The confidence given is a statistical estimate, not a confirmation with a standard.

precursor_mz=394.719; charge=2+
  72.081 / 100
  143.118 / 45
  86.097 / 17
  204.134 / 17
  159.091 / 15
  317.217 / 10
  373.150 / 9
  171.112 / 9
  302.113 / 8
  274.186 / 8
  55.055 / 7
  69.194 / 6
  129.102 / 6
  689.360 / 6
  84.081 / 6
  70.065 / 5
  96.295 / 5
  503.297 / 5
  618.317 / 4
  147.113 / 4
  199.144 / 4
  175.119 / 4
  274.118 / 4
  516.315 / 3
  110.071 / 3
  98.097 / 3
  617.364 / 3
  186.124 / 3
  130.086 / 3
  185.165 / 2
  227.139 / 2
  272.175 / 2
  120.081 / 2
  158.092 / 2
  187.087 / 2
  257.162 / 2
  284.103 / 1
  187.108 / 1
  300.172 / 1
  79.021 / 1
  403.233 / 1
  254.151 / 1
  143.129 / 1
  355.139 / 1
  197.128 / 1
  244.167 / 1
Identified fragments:
147.113: y1
204.134: y2
317.217: y3
503.297: y4
618.317: y5
689.360: y6
171.112: b2
129.102: y1-H2O
130.086: y1-NH3
186.124: y2-H2O
187.108: y2-NH3
143.118: a2
272.175: WL-CO internal
274.118: DW-CO internal
300.172: WL internal
302.113: DW internal
373.150: ADW internal
72.081: V immonium
84.081: K-NH3 immonium
86.097: L/I immonium
159.091: W immonium
Peptide: VADWLGK [firm]
Modifications: none
Molecular formula: C37H57N9O10
Monoisotopic mass: 787.4228 Da
Matched intensity: 79%
Bonds covered: 6 of 6
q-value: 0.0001
Protein's organism: Escherichia coli
Neutral mass: 787.423 Da
Residues whose order the peaks leave open: none

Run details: Species of origin: Escherichia coli. Peptides were generated by digestion with trypsin. Acquired on Q Exactive with HCD.